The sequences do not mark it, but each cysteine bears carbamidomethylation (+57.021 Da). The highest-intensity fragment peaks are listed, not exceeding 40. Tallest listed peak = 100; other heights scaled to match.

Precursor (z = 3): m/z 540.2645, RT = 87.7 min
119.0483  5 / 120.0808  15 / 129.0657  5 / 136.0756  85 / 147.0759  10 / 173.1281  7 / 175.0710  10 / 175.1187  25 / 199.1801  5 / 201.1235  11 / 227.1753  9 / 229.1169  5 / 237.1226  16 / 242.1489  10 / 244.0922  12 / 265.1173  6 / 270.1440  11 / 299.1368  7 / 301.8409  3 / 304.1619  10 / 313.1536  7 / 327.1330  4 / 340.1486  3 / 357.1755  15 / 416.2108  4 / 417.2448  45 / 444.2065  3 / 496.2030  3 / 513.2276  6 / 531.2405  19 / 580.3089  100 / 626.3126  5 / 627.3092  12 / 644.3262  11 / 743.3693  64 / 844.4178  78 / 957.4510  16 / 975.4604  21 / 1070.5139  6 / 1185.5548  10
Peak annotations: {"y(1) +R": 175.12, "y(2) +E": 304.16, "y(3) +L": 417.24, "y(4) +Y": 580.31, "y(5) +Y": 743.37, "y(6) +T": 844.42, "y(7) +M": 975.46, "b(2) +SS": 175.07, "b(4) +LQ": 416.21, "b(5) +D": 531.24, "b(6) +I": 644.33, "y(7)-H2O": 957.45, "y(9)-H2O": 1185.55, "b(3)-H2O": 270.14, "b(5)-H2O": 513.23, "b(6)-H2O": 626.31, "a(2)": 147.08, "internal SL-CO": 173.13, "internal SL": 201.12, "internal DI": 229.12, "internal TY-CO": 237.12, "internal LQ": 242.15, "internal QD": 244.09, "internal TY": 265.12, "internal YY-CO": 299.14, "internal YY": 327.13, "internal LQD": 357.18, "internal SLQD": 444.21, "immonium Y": 136.08}
Sequence: SSLQDIMTYYLER
Assignment confidence: 0.99
Formula: C71H111N17O24S | Calculated monoisotopic mass: 1617.7709 Da | Error: +0.5 ppm | Cleavages seen: 10 of 12 | Taxon: Sordaria macrospora | Residues the ladder does not order: L3-Q4

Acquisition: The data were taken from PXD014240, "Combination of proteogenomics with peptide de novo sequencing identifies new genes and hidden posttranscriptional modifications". Species sampled: Sordaria macrospora. Sample conditions: strain: R19027 (wild type); genotype: wild type; genome: PRJNA391581; material: mycelium; time: 7 days; medium: BMM liquid medium; method: trypsin digestion, pH 8. The sample was digested using trypsin.